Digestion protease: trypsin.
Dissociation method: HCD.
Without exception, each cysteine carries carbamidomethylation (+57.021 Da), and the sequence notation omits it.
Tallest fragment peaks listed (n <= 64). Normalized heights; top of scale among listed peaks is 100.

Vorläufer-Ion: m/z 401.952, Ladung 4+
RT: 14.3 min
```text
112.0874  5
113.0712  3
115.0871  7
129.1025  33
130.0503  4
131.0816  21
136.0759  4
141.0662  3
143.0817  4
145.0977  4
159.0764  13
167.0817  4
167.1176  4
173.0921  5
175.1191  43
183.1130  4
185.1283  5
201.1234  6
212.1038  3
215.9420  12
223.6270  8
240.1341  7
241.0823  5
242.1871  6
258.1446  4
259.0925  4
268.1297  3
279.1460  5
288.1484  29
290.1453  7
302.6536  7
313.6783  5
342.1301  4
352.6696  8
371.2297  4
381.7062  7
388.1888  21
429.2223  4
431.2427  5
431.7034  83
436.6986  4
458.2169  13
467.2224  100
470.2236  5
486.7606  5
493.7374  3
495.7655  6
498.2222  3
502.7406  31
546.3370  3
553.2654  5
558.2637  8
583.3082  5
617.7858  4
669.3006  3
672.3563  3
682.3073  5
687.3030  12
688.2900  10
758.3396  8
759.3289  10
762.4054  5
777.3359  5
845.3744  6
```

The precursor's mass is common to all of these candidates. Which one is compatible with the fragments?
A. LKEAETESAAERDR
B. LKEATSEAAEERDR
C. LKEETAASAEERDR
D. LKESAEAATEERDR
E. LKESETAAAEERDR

Answer: C

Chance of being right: 99%
Annotated peaks: 112.0874 immonium R-NH3 | 115.0871 internal AA-CO | 131.0816 internal AS-CO | 141.0662 internal AS-H2O | 143.0817 internal AA | 145.0977 internal TA-CO | 159.0764 internal AS | 173.0921 internal TA | 175.1191 y1 | 223.6270 y3(2+) | 240.1341 internal KE-H2O | 241.0823 internal EE-H2O | 242.1871 b2 | 258.1446 internal KE | 259.0925 internal EE | 279.1460 y4-H2O(2+) | 288.1484 y4(2+) | 290.1453 y2 | 352.6696 y5(2+) | 371.2297 b3 | 388.1888 y6(2+) | 429.2223 y3-NH3 | 431.7034 y7(2+) | 458.2169 y8-H2O(2+) | 467.2224 y8(2+) | 493.7374 y9-H2O(2+) | 502.7406 y9(2+) | 553.2654 y10(2+) | 558.2637 y4-NH3 | 583.3082 b5-H2O | 617.7858 y11(2+) | 672.3563 b6 | 682.3073 y12(2+) | 687.3030 y5-NH3 | 758.3396 y6-NH3 | 845.3744 y7-NH3